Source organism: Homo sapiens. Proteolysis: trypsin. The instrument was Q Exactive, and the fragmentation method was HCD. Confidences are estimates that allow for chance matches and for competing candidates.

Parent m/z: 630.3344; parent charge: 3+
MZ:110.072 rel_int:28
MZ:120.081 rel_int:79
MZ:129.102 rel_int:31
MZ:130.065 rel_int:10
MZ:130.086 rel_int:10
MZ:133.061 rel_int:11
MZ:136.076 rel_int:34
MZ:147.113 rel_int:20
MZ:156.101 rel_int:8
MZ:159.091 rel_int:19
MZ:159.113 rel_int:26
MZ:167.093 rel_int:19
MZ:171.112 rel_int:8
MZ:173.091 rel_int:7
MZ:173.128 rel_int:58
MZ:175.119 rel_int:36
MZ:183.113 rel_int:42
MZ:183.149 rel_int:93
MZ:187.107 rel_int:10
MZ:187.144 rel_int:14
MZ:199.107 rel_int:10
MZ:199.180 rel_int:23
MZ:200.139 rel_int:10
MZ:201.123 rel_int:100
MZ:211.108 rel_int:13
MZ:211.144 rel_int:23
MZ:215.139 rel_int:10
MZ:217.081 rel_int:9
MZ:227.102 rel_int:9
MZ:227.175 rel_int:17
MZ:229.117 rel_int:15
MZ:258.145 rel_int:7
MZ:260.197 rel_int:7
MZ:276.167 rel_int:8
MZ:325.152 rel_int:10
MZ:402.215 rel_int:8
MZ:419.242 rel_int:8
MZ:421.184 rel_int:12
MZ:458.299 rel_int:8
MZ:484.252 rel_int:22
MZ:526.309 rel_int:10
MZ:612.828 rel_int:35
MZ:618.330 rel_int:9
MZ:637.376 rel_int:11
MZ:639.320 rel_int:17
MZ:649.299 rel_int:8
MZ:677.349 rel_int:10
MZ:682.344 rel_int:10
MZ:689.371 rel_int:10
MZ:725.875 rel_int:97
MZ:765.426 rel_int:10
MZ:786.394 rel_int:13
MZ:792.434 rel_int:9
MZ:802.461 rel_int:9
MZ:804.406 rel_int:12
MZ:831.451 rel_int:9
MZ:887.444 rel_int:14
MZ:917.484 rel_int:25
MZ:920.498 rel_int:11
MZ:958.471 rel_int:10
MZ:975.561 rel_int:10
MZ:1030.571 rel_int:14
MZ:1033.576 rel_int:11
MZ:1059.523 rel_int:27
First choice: EVPIPEH[Carbamidomethyl]IDIYHLTR
ID confidence: 90%
Chemical formula: C86H133N23O25
Precursor mass error: -1.5 ppm
Source protein: ATP-binding cassette sub-family F member 2 (ABCF2, Q9UG63)
Residues: 135-149
Taxon: Homo sapiens
Precursor neutral mass: 1887.981 Da
Order not fixed by the main ion series: E1-V2, P3-I4, H12-L13
Peak annotations: imm H at 110.072; imm Y at 136.076; y1 at 175.119; a2 at 201.123; b2-H2O at 211.108; b2 at 229.117; y2 at 276.167; int(PEH[Carbamidomethyl]) at 421.184; y4 at 526.309; y9^2+ at 612.828; y10^2+ at 677.349; b11^2+ at 682.344; y5 at 689.371; y11^2+ at 725.875; y6 at 802.461; y7 at 917.484; y8 at 1030.571